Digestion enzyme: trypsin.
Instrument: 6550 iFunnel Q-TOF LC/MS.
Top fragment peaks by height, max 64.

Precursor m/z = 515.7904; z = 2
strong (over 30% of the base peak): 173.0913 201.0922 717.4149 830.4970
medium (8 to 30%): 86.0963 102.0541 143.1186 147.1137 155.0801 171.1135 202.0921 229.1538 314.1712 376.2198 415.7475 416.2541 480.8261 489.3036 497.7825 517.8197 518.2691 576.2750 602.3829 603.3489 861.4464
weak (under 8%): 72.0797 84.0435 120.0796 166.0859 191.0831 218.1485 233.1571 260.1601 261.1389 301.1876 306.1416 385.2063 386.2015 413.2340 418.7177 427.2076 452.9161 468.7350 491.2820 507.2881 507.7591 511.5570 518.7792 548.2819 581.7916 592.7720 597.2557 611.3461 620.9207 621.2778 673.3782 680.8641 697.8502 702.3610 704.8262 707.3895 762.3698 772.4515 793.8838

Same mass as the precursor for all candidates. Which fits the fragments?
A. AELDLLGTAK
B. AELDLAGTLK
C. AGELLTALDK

Answer: A
The b and y ion matches total 9 for A, 7 for B and 1 for C.

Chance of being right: 99%
Fragment annotation:
* 84.0435 = immonium E-H2O
* 86.0963 = immonium L/I
* 102.0541 = immonium E
* 147.1137 = y1
* 173.0913 = a2
* 218.1485 = y2
* 301.1876 = y3-H2O
* 314.1712 = b3
* 376.2198 = y4
* 415.7475 = y8 2+
* 489.3036 = y5
* 602.3829 = y6
* 717.4149 = y7
* 830.4970 = y8